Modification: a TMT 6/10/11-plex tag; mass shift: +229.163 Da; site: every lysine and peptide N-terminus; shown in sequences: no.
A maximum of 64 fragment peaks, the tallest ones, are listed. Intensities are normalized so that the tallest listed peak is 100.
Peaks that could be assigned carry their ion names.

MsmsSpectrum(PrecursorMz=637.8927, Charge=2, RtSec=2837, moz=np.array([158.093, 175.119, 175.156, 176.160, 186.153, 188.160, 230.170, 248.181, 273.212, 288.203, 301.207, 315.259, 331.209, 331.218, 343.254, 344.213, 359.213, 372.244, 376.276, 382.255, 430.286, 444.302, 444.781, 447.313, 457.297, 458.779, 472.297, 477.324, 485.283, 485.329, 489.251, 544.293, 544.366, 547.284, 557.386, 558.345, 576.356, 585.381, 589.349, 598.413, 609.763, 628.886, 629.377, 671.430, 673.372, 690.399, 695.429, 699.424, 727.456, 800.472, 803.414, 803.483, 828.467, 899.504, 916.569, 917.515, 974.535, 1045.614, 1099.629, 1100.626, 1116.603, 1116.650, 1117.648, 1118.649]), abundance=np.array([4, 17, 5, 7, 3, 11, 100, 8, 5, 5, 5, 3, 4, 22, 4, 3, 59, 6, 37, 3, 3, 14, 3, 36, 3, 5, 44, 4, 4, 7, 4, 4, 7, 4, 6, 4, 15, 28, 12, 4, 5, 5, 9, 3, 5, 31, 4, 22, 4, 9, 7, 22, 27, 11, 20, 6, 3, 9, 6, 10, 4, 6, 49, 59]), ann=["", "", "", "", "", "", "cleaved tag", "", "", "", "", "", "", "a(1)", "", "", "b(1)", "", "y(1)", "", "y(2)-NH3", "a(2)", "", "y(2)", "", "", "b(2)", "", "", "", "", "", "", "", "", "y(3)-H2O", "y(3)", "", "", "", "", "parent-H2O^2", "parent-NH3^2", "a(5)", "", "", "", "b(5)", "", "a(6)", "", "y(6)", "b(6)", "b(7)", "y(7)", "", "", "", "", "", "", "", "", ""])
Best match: EIAGVEAK
Assignment confidence: high
Mods: only the fixed ones; Formula: C51[13C]8H101N11[15N]2O17; Calculated monoisotopic mass: 1273.7647 Da; Precursor error: +4.8 ppm; Intensity explained: 54%; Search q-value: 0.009; Precursor neutral mass: 1273.771 Da
Probably mixed in: AAILESEGVR [z=2] - y(1) 175.119, y(3) 331.209, b(2) 372.244, b(3) 485.329, y(5) 547.284, b(4) 598.413, b(5) 727.456

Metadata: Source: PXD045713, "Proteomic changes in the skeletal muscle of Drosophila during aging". Source organism: Drosophila melanogaster. The sample: run type: fraction series; strain: w1118; material: thorax (skeletal muscle), male; mixed conditions: age 1 week and 8 weeks; fraction: 14. Digestion of the proteins employed trypsin. Note that the data were acquired on Orbitrap Fusion with HCD fragmentation.